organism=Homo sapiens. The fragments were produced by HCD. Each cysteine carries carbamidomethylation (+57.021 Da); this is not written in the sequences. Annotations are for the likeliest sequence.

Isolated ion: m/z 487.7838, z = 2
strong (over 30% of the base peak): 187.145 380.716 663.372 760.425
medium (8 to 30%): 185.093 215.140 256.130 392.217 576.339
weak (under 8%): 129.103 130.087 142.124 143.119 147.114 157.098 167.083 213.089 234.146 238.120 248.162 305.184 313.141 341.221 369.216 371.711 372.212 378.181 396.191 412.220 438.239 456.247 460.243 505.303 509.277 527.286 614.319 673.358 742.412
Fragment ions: y1-H2O 129.10, y1-NH3 130.09, y1 147.11, internal PS-CO 157.10, internal PS-H2O 167.08, internal PS 185.09, a2 187.15, b2 215.14, y2 234.15, internal PSA-H2O 238.12, internal PSA 256.13, y3 305.18, internal LPSA 369.22, y8-H2O^2+ 371.71, y8^2+ 380.72, y4 392.22, internal PSALS 456.25, y5 505.30, internal PSALSA 527.29, y6 576.34, y7 663.37, y8-H2O 742.41, y8 760.43
Top hit: TLPSALSASK
Probability correct: 99%
Modified residues: none; Chemical formula: C42H75N11O15; Calculated monoisotopic mass: 973.5444 Da; Share of listed intensity explained: 92%; Cleavages seen: 8 of 9; Precursor neutral mass: 973.553 Da; Order not shown by the fragments: T1-L2